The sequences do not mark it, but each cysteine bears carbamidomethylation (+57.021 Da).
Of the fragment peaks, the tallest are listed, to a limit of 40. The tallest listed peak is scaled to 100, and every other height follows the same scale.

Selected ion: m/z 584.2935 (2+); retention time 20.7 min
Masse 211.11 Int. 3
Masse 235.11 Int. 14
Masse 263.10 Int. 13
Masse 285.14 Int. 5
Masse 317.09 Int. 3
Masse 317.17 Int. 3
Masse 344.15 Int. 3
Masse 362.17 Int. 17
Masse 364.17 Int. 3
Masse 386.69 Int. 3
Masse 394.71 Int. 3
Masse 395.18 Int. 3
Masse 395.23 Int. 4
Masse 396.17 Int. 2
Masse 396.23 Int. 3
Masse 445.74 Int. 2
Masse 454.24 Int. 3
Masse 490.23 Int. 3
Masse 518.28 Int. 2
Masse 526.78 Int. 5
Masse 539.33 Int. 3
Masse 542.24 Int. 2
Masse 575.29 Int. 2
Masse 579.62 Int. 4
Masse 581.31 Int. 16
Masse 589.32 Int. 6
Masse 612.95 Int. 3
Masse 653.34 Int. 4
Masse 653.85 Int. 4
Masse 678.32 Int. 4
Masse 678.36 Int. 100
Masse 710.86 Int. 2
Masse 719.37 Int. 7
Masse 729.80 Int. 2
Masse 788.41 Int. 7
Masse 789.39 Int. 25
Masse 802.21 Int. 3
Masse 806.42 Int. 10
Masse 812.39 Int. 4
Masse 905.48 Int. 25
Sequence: DFVQPWFTK 99%
Modifications: none
Formula: C58H78N12O14
Intensity explained: 73%
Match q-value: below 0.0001
From protein: Structural protein MDM1 (MDM1, Q01846)
Location: 102-110
Species: Saccharomyces cerevisiae
Neutral mass: 1166.572 Da
Stretches of unproven order: F7-K9
Assignments: 395.23 = y3+ +FTK; 581.31 = y4+ +W; 678.36 = y5+ +P; 806.42 = y6+ +Q; 905.48 = y7+ +V; 526.78 = y8++ +F; 263.10 = b2+ +DF; 362.17 = b3+ +V; 490.23 = b4+ +Q; 788.41 = y6-H2O+; 789.39 = y6-NH3+; 394.71 = y6-H2O++; 235.11 = a2+; 575.29 = precursor-H2O++

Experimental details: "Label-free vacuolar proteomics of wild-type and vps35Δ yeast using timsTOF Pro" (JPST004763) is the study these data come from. The specimen is from Saccharomyces cerevisiae. Experimental condition: strain: BY4741; material: isolated vacuoles; genotype: vps35 deletion; time: stationary phase. The proteins underwent trypsin digestion. Measured on timsTOF Pro.